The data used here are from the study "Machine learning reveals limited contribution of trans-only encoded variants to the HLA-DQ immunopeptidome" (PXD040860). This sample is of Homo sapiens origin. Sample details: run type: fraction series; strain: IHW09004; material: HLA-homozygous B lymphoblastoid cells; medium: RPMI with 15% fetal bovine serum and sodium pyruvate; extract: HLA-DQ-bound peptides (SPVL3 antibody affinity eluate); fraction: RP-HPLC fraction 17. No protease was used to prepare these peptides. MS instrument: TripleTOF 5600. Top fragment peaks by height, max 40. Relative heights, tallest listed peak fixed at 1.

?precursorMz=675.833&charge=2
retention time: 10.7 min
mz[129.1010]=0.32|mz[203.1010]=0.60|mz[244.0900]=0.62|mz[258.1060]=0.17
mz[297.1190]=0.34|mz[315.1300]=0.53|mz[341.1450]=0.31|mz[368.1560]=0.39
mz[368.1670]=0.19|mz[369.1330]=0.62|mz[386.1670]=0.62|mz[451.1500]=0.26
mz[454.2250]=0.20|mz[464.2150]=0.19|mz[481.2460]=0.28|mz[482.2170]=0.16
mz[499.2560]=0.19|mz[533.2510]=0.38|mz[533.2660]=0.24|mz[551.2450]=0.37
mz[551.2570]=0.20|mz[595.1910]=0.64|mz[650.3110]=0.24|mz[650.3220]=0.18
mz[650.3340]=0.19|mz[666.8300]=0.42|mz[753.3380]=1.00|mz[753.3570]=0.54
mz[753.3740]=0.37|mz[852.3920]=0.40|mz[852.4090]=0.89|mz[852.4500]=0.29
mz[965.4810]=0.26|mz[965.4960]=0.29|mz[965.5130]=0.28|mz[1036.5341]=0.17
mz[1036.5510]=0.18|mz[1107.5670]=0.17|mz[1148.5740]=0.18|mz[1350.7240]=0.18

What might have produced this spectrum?
QDAAIVGYKDSPS
Estimated probability: 99%

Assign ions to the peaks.
203.1010 -> y2; 244.0900 -> b2; 258.1060 -> int. DAA; 297.1190 -> b3-18; 315.1300 -> b3; 368.1560 -> b4-18; 368.1670 -> y7-18(2+); 369.1330 -> b4-17; 386.1670 -> b4; 464.2150 -> int. GYKD; 481.2460 -> b5-18; 482.2170 -> b5-17; 499.2560 -> b5; 533.2510 -> y5; 666.8300 -> parent-18(2+); 753.3380 -> y7; 852.4090 -> y8; 965.4960 -> y9; 1036.5341 -> y10; 1107.5670 -> y11; 1148.5740 -> b11

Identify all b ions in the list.
b2, b3, b4, b5 and b11.

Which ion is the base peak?
m/z 753.3380 corresponds to y7, i.e. the last 7 residues (GYKDSPS), charge 1+.

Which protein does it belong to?
Profilin-1 (PFN1, P07737), residues 18 to 30.

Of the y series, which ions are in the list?
y2, y5, y7, y8, y9, y10 and y11.